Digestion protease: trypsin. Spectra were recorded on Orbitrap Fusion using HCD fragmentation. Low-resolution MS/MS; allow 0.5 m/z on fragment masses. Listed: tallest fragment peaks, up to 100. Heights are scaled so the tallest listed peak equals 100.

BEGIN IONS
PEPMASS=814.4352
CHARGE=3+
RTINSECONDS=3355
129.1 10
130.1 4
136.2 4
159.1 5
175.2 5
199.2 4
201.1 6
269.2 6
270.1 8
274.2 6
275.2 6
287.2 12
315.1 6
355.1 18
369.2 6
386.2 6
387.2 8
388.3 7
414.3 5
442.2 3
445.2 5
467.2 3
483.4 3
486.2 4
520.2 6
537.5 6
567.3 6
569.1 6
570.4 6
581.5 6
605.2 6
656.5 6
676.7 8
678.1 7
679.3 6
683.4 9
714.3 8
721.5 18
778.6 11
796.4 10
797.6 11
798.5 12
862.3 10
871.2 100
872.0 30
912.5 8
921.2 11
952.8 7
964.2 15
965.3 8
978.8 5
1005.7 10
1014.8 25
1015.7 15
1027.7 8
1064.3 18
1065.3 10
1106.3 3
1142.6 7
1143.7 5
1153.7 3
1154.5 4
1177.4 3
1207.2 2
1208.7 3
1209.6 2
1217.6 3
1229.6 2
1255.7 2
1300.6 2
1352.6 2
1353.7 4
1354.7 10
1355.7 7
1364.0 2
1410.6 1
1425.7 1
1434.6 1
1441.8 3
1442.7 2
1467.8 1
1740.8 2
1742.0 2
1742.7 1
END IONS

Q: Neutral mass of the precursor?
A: 2440.284 Da, calculated as (m/z − 1.00728) × 3.

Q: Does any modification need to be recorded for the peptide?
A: No modifications to list.

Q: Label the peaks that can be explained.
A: y2 +KK = 275.2 | y12 = 1354.7 | y12++ = 678.1 | y13 +S = 1441.8 | y13++ = 721.5 | y16 +PSD = 1740.8 | y16++ = 871.2 | y18++ +SV = 964.2 | y19++ +T = 1014.8 | y20++ +V = 1064.3 | b2 +GT = 159.1 | b4 +GV = 315.1 | b5 +V = 414.3 | b9 = 798.5 | y1-H2O = 129.1 | y4-NH3 = 486.2 | y19-H2O++ = 1005.7 | b8-H2O = 683.4 | a4 = 287.2 | y16-H2O++ or y16-NH3++ = 862.3 | y9 or b21++ = 1027.7 | y12 isotope = 1355.7 | y13 isotope = 1442.7 | y16 isotope = 1742.0

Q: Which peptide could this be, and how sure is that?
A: GTGVVTSVPSDSPDDIAALRDLKK, 99%

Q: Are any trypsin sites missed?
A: Missed cleavages: 2; C-terminal to R20 and K23.

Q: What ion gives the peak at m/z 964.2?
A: Peak m/z 964.2 -> y18++: the last 18 residues (SVPSDSPDDIAALRDLKK), charge 2+.

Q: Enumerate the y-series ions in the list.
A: y2, y12, y13, y16, y18, y19 and y20.